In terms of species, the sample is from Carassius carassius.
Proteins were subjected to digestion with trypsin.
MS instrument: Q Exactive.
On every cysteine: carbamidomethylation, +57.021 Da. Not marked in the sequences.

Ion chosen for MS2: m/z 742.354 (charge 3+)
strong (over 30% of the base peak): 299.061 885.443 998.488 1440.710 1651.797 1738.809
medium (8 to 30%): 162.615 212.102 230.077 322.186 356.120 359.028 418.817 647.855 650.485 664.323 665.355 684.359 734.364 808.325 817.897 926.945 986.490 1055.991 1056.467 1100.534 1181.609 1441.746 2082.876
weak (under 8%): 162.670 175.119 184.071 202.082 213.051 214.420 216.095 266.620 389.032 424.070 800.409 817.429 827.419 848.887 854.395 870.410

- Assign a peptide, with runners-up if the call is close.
  - NDGSLSPNPDKNTGYTLEFR 99%

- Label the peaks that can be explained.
  y14 at 1651.797, y15 at 1738.809, y7 at 885.443, y12 at 1440.710, y18++ at 998.488, b2 at 230.077, y9 at 1100.534, y5 at 665.355, y8 at 986.490, b4-H2O at 356.120, y2 at 322.186, internal PN at 212.102, y19++ at 1055.991, y14-NH3++ at 817.897, y1 at 175.119, b2-NH3 at 213.051, a2 at 202.082

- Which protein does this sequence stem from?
  Fascin (LOC113078089, A0A6P6NCZ9, Carassius auratus), residues 195 to 214.

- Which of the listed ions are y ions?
  y1, y2, y5, y7, y8, y9, y12, y14, y15, y18 and y19.

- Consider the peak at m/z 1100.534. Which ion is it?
  It is y9 at m/z 1100.534: the last 9 residues (NTGYTLEFR), charge 1+.